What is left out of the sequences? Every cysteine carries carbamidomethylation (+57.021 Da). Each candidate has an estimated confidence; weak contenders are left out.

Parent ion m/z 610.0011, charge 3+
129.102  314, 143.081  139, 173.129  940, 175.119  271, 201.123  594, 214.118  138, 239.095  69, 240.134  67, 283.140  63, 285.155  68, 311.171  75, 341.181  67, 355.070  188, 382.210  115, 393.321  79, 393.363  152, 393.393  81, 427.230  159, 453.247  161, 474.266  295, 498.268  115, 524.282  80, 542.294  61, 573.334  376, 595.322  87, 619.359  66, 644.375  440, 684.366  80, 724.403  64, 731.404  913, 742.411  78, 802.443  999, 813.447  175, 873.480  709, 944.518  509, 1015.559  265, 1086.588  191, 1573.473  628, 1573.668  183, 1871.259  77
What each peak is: {"175.119": "y1", "474.266": "y4", "573.334": "y5", "644.375": "y6", "731.404": "y7", "802.443": "y8", "873.480": "y9", "944.518": "y10", "1015.559": "y11", "1086.588": "y12", "201.123": "b2", "742.411": "b9", "813.447": "b10", "341.181": "b4-18", "724.403": "b9-18", "173.129": "a2", "143.081": "AA internal", "214.118": "AAA internal", "285.155": "AAAA internal"}
ID: TVASVAAAAAAAAASAVAVER, confident, 99%
Modifications: none | Formula: C77H134N24O27 | Precursor error: -1.9 ppm

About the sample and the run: Organism: Schistosoma mansoni. The sample: material: esophageal fragment; time: adult, 45 days after mouse infection. Protein cleavage by trypsin.